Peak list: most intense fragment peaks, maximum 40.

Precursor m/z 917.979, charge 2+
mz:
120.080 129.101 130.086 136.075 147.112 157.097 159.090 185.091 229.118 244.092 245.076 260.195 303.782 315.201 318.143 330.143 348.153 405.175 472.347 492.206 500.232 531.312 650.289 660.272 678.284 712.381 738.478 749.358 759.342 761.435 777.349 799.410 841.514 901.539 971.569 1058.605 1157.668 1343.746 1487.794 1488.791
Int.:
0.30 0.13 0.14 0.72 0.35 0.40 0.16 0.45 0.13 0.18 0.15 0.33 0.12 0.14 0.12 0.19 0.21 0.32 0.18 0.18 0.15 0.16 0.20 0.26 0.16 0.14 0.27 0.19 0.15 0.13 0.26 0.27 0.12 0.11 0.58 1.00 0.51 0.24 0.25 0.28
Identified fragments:
- y1+, 147.11
- y2+, 260.20
- y4+, 472.35
- y7+, 761.44
- y9+, 971.57
- y10+, 1058.61
- y11+, 1157.67
- y12+, 1343.75
- y14+, 1487.79
- b2+, 185.09
- b3+, 348.15
- b4+, 405.18
- b5+, 492.21
- b6+, 678.28
- b7+, 777.35
- y1-H2O+, 129.10
- y1-NH3+, 130.09
- b3-H2O+, 330.14
- b6-H2O+, 660.27
- b7-H2O+, 759.34
- a2+, 157.10
- a6+, 650.29
- a7+, 749.36
- internal-DL, 229.12
- internal-PYG, 318.14
- internal-PISSD, 500.23
- imm(Y), 136.08
- imm(W), 159.09
- y14+ iso1, 1488.79
What it could be:
1. SPYGSWVSPISSDLVIK, probability 0.99
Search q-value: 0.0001
Protein match: Uncharacterized protein LOC116297910 (LOC116297910, A0A6P8I3Q6)
Observed mass: 1833.943 Da
Residues whose order the peaks leave open: S1-P2, P9-I10, S11-D13, L14-V15

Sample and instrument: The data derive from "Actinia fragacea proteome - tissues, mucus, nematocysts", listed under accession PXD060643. The sample was prepared from Actinia fragacea. Recorded for this sample: extract: SDT buffer protein extract, trypsin digest. The digesting enzyme was trypsin. How were the spectra acquired? On Q Exactive HF, using HCD.